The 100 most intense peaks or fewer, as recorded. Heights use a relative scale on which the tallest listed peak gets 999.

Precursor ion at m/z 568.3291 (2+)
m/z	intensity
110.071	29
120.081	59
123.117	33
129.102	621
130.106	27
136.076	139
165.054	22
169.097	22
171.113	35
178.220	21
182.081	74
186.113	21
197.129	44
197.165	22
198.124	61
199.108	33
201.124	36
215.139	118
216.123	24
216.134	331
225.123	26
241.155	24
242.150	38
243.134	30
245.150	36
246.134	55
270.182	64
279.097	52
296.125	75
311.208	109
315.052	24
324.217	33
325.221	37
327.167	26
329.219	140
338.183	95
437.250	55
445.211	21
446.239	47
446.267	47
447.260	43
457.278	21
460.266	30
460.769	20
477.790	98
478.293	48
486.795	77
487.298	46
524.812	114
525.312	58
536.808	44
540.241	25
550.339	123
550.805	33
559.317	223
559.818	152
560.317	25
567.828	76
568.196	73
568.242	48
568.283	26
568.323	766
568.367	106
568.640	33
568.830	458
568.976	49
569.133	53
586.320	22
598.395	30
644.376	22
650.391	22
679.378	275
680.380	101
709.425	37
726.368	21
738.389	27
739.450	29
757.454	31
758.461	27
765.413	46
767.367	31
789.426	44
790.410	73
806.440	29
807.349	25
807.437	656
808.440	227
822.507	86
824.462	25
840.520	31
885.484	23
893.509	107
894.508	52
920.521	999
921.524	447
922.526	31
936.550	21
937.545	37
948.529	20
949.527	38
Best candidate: SKLQELVRY
Reliability: 0.99
Modifications: none; Chemical formula: C51H86N14O15; Calculated mass: 1134.6397 Da; Matched intensity: 54%; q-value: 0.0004; Protein match: Stabilin-1 (STAB1, Q9NY15); Position in protein: 568-576; Species: Homo sapiens; Neutral mass: 1134.644 Da
Peak assignments: 920.521 y7, 807.437 y6, 921.524 y7 M+1, 216.134 b2, 679.378 y5, 808.440 y6 M+1, 559.317 p-H2O++, 559.818 p-H2O++ M+1, 329.219 b3, 136.076 immonium Y, 550.339 y4, 215.139 int. EL-CO, 524.812 y8++, 311.208 b3-H2O, 680.380 y5 M+1, 477.790 b8++, 338.183 y2, 182.081 y1, 790.410 y6-NH3, 198.124 b2-H2O, 525.312 y8++ M+1, 437.250 y3, 478.293 b8++ M+1, 789.426 y6-H2O, 242.150 int. LQ, 937.545 b8-NH3, 199.108 b2-NH3, 922.526 y7 M+2, 243.134 int. EL, 225.123 int. EL-H2O, 560.317 p-H2O++ M+2, 586.320 b5, 457.278 b4

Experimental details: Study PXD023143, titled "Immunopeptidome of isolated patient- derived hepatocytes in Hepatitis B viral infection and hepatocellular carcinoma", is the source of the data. Sampled organism(s): Homo sapiens. Conditions of this sample: extract: HLA-I bound peptides (immunoprecipitation). Which protease was used? None; the peptides were measured undigested. Fragment spectra were generated by HCD and measured on Orbitrap Fusion Lumos.